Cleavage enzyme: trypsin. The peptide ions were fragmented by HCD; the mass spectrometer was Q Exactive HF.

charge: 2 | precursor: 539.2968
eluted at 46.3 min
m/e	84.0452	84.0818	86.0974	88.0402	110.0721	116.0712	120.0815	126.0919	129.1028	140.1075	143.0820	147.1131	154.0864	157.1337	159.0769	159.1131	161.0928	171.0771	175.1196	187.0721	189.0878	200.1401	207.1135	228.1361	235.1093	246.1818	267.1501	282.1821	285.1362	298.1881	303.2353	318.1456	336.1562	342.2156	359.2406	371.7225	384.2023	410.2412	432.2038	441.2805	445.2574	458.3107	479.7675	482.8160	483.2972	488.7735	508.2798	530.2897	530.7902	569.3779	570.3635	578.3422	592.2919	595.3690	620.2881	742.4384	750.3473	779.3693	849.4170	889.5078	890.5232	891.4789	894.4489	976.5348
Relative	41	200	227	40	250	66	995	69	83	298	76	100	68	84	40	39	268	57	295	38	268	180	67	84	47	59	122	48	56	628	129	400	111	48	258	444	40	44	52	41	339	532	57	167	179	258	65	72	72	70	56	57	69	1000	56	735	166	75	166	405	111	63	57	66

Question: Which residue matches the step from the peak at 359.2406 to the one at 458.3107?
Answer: A gap of 99.0701 fits valine (V), residue mass 99.0684.

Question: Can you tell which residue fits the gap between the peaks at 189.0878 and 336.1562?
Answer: Gap: 147.0684 | Match: phenylalanine (F) | Residue mass: 147.0684

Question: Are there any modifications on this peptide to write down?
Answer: Yes, as follows: propionylation on K7.

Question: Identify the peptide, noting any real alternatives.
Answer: TSFFHVK(+56.03)R
Estimated probability: 0.90
Lower-ranked matches: nothing close

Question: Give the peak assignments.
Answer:
110.07  immonium H
120.08  immonium F
161.09  a2
171.08  b2-H2O
175.12  y1
189.09  b2
207.11  SF-CO internal
235.11  SF internal
285.14  FH internal
298.19  y4++
318.15  b3-H2O
336.16  b3
342.22  y2-NH3
359.24  y2
371.72  y5++
384.20  FHV internal
432.20  FFH internal
441.28  y3-NH3
445.26  y6++
458.31  y3
479.77  y7-H2O++
488.77  y7++
530.29  p-H2O++
530.79  p-H2O++ isotope
578.34  y4-NH3
592.29  a5
595.37  y4
620.29  b5
742.44  y5
889.51  y6
976.53  y7